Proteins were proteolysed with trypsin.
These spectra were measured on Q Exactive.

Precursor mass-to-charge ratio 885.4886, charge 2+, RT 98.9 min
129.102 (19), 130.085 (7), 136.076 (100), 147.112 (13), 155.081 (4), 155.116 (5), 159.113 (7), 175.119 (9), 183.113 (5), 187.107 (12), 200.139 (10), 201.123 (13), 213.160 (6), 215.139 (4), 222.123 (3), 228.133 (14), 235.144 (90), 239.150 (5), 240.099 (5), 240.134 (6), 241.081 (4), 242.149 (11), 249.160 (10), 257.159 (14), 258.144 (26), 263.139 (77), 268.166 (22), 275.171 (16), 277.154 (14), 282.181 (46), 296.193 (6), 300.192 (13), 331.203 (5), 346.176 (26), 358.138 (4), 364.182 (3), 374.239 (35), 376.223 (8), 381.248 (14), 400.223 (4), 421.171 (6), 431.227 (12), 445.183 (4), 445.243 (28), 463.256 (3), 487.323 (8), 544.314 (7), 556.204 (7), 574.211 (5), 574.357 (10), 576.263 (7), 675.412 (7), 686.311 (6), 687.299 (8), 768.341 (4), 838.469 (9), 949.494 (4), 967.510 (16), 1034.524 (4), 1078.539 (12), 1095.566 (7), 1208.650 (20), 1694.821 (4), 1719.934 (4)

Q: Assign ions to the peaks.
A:
mz,ion
129.10,y1-H2O
130.09,y1-NH3
136.08,imm. Y
147.11,y1
159.11,internal SV-CO
183.11,internal LS-H2O
187.11,internal SV
200.14,internal VQ-CO
201.12,internal LS
213.16,internal VL
228.13,internal VQ
235.14,a2
242.15,internal LQ
249.16,internal YL-CO
257.16,y2-H2O
258.14,y2-NH3
263.14,b2
275.17,y2
277.15,internal YL
282.18,internal LSV-H2O
300.19,internal LSV
374.24,y3
376.22,b3
421.17,internal QEY
445.24,b4-H2O
463.26,b4
487.32,y4
544.31,b5-H2O
574.36,y5
675.41,b6
838.47,y7
949.49,y8-H2O
967.51,y8
1078.54,b9-NH3
1095.57,b9
1208.65,y10

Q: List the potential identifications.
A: VYLSVLQEYTSIVQK
Match probability: 0.99

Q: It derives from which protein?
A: Coproporphyrinogen dehydrogenase HemZ (hemZ, A0A0B6ADV0), residues 95 to 109.

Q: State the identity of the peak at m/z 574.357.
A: Assignment for m/z 574.357: y5, i.e. the last 5 residues (SIVQK), charge 1+.

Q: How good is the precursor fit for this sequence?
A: That is an error of +0.9 ppm, since the calculated m/z is 885.4878.